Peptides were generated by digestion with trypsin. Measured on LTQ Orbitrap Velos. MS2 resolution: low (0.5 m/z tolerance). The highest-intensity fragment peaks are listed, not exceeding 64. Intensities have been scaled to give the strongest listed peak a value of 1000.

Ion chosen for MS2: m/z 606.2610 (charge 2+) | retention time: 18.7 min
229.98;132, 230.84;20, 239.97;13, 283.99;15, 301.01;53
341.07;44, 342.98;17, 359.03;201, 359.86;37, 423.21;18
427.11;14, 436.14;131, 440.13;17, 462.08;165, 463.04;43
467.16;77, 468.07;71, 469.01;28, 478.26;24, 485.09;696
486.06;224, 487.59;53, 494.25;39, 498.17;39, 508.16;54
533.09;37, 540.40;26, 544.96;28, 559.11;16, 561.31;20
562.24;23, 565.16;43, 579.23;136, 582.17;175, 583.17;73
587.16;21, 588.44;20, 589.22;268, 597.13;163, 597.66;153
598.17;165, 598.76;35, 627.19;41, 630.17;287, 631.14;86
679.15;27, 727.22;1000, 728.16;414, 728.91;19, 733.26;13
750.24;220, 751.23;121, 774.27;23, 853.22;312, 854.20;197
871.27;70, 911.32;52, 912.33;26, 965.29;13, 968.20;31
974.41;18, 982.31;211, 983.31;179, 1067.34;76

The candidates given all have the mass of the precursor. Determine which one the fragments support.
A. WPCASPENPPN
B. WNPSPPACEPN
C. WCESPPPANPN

WNPSPPACEPN, listed as B. Totals of matched b and y ions: 4 for A, 14 for B and 2 for C.

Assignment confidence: confident, 99%
Fragment matches: 229.98 [y2 +PN], 359.03 [y3 +E], 462.08 [y4 +C], 533.09 [y5 +A], 630.17 [y6 +P], 727.22 [y7 +P], 911.32 [y9 +PS], 301.01 [b2 +WN], 485.09 [b4 +PS], 582.17 [b5 +P], 679.15 [b6 +P], 750.24 [b7 +A], 853.22 [b8 +C], 982.31 [b9 +E], 341.07 [y3-H2O], 283.99 [b2-NH3], 467.16 [b4-H2O], 565.16 [b5-NH3], 733.26 [b7-NH3], 965.29 [b9-NH3], 597.13 [p-H2O++], 598.17 [p-NH3++], 359.86 [y3 13C], 463.04 [y4 13C], 486.06 [b4 13C], 583.17 [b5 13C], 631.14 [y6 13C], 728.16 [y7 13C], 751.23 [b7 13C], 854.20 [b8 13C], 912.33 [y9 13C]